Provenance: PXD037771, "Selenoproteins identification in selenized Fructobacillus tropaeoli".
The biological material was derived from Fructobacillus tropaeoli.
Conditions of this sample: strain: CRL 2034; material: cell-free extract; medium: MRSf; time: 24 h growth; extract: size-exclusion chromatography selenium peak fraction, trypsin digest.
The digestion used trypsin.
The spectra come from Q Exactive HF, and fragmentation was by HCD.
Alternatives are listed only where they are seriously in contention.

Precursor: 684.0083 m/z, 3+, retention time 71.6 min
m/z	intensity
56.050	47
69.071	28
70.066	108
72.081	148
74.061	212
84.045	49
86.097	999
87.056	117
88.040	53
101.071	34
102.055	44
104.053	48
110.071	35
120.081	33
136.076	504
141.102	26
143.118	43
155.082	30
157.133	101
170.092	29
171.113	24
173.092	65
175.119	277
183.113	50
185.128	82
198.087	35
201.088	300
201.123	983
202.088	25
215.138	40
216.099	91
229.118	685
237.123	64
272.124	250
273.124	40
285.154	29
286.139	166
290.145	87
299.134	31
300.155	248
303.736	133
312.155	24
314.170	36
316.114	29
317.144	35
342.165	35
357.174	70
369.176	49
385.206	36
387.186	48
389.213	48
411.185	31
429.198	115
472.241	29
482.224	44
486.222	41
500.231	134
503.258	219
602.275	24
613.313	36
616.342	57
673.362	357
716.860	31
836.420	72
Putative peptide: DLAEAIGDLTNTYGINVDR (prob. 0.99)
Chemical formula: C87H140N24O33 | Calculated mass: 2049.0015 Da | Share of listed intensity explained: 88% | Backbone bonds with an ion: 12 of 18 | Order taken from the database: D1-L2, G7-T12
Fragment ions:
  72.081 imm. V
  74.061 imm. T
  84.045 imm. E-H2O
  86.097 imm. L/I
  87.056 imm. N
  88.040 a1
  102.055 imm. E
  136.076 imm. Y
  143.118 internal IG-CO
  157.133 internal LA-CO
  171.113 internal IG
  173.092 internal AE-CO
  175.119 y1
  185.128 internal LA
  198.087 internal TN-H2O
  201.088 internal AE
  201.123 a2
  215.138 internal LT
  216.099 internal TN
  229.118 b2
  272.124 internal AEA
  285.154 internal GIN
  286.139 internal IGD
  290.145 y2
  299.134 internal TNT-H2O
  300.155 b3
  314.170 internal LAE
  317.144 internal TNT
  357.174 internal AIGD
  385.206 internal LAEA
  387.186 internal GDLT
  389.213 y3
  411.185 b4-H2O
  429.198 b4
  472.241 a5
  482.224 b5-H2O
  500.231 b5
  503.258 y4
  613.313 b6
  616.342 y5
  673.362 y6
  836.420 y7